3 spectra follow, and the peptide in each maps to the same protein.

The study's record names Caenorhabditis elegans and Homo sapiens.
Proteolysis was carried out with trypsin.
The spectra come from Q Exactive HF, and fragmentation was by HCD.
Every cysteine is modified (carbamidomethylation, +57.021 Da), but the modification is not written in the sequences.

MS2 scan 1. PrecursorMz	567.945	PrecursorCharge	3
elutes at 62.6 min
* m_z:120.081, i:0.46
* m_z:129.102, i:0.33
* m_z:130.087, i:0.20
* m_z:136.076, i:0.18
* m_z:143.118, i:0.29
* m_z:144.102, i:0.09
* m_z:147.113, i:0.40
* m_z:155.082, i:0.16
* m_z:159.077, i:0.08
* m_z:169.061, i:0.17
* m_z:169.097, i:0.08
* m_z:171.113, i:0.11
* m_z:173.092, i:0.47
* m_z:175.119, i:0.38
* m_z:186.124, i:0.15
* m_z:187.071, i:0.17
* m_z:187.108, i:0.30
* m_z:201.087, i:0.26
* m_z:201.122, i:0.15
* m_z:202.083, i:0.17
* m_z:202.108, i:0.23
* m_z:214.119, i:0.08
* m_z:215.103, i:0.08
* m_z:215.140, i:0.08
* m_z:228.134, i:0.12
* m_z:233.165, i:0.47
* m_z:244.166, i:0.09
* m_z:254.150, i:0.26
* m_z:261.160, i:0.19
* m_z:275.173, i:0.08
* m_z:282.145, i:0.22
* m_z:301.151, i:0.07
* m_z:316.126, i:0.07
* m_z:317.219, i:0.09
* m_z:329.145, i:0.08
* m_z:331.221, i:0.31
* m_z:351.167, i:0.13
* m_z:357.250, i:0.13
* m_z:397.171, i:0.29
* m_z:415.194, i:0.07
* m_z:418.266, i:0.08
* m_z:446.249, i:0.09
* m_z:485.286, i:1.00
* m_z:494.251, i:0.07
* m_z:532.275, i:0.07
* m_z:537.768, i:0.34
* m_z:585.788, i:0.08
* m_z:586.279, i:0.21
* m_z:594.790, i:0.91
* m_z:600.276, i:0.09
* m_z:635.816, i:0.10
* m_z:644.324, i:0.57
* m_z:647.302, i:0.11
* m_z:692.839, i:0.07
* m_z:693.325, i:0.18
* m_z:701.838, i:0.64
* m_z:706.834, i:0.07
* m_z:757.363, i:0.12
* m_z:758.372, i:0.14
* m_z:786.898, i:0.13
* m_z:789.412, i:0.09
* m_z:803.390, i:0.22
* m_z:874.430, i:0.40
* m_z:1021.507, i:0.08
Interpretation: EGIDVNSNVVNDDRR
Match confidence: almost certain
Explained peaks: y_10++ at 594.79 | y_12++ at 701.84 | y_11++ at 644.32 | y_1 at 175.12 | y_9++ at 537.77 | y_2 at 331.22 | b_4-H2O at 397.17 | b_3-H2O at 282.15 | y_10-NH3++ at 586.28 | y_12-NH3++ at 693.33 | b_2 at 187.07 | b_2-H2O at 169.06 | y_14++ at 786.90 | y_6-NH3 at 757.36 | y_11-NH3++ at 635.82 | y_3 at 446.25 | int(DVN) at 329.15 | a_2 at 159.08 | y_10-H2O++ at 585.79 | int(VNSN) at 415.19 | int(VNS) at 301.15 | y_8++ at 494.25 | y_12-H2O++ at 692.84 | int(NSN) at 316.13

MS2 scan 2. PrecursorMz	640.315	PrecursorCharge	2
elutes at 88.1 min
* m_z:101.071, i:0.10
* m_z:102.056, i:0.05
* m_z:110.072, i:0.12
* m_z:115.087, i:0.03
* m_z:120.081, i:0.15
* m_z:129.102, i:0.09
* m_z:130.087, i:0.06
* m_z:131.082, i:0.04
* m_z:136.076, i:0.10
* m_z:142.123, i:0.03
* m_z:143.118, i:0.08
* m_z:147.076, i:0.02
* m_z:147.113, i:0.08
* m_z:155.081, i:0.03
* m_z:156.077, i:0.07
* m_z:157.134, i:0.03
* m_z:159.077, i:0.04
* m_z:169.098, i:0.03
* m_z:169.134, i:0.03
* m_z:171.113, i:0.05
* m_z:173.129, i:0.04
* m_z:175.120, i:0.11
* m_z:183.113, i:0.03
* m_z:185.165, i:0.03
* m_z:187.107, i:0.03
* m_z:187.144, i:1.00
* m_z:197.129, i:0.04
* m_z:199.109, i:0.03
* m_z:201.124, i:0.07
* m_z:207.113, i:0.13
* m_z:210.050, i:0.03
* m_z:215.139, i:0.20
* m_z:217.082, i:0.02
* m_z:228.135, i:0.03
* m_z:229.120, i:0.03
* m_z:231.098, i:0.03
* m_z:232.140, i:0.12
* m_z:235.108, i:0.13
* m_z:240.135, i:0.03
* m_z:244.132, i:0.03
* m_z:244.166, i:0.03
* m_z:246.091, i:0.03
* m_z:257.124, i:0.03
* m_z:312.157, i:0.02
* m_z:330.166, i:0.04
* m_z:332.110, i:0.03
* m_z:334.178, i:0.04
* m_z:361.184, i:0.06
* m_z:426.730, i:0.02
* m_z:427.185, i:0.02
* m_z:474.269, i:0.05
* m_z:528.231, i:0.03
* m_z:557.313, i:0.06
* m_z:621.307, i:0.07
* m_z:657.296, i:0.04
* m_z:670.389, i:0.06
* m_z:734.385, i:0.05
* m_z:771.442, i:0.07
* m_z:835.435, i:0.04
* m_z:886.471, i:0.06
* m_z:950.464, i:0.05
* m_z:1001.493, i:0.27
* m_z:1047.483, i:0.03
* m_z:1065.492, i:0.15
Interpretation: TLDDTLM[Oxidation]IEGR
Match confidence: almost certain
Explained peaks: a_2 at 187.14 | y_9-CH4SO at 1001.49 | b_2 at 215.14 | y_9 at 1065.49 | y_2 at 232.14 | y_1 at 175.12 | y_7-CH4SO at 771.44 | int(LD-CO) at 201.12 | y_5 at 621.31 | y_3 at 361.18 | y_6-CH4SO at 670.39 | y_8 at 950.46 | E immonium at 102.06 | y_4 at 474.27 | y_6 at 734.39 | y_7 at 835.44 | b_3 at 330.17 | b_2-H2O at 197.13 | y_9-H2O at 1047.48 | int(DDT) at 332.11 | int(LD) at 229.12 | b_5-H2O at 528.23 | b_4-H2O at 427.19 | int(DT) at 217.08 | b_3-H2O at 312.16

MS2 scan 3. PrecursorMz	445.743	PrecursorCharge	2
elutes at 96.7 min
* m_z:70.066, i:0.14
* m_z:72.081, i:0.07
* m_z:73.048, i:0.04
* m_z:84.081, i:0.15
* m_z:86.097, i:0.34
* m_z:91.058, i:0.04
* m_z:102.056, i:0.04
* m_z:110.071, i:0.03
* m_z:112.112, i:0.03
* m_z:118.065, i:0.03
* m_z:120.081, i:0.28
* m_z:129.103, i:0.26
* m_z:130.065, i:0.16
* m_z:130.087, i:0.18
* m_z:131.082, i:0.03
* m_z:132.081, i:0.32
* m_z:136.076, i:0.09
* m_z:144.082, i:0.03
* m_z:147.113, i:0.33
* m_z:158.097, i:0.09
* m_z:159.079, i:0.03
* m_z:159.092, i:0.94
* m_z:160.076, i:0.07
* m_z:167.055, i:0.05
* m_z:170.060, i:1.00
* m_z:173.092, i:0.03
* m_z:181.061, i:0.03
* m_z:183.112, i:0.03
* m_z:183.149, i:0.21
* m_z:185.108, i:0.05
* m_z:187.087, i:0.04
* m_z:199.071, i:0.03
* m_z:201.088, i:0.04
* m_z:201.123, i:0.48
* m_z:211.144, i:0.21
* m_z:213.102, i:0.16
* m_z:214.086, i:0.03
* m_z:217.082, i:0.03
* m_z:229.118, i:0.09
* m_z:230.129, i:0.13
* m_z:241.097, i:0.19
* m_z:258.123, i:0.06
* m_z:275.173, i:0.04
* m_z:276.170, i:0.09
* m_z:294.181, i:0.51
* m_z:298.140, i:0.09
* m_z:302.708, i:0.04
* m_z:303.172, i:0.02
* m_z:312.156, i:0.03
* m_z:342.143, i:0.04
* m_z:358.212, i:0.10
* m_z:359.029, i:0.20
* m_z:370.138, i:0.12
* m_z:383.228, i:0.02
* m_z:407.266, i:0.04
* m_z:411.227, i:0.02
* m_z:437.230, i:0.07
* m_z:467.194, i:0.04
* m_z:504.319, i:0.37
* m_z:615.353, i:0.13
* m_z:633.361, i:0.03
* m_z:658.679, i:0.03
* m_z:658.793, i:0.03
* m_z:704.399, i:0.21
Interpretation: WAEPIFK
Match confidence: almost certain
Explained peaks: W immonium at 159.09 | y_2 at 294.18 | y_4 at 504.32 | L/I immonium at 86.10 | y_1 at 147.11 | F immonium at 120.08 | y_1-H2O at 129.10 | y_6 at 704.40 | int(PI-CO) at 183.15 | int(PI) at 211.14 | y_1-NH3 at 130.09 | K-NH3 immonium at 84.08 | P immonium at 70.07 | y_5-H2O at 615.35 | a_2 at 230.13 | int(PIF) at 358.21 | int(AEP) at 298.14 | y_2-H2O at 276.17 | precursor-NH3++ at 437.23 | b_2 at 258.12 | int(AE) at 201.09 | y_3 at 407.27 | E immonium at 102.06 | y_5 at 633.36 | int(AE-CO) at 173.09 | int(AEPI) at 411.23

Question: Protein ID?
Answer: SHSP domain-containing protein (hsp-43, B0M0L8, Caenorhabditis elegans).

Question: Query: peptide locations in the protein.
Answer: WAEPIFK (92-98), EGIDVNSNVVNDDRR (99-113), TLDDTLMIEGR (132-142).

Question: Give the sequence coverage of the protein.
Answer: Coverage = 33/393 residues = 8%.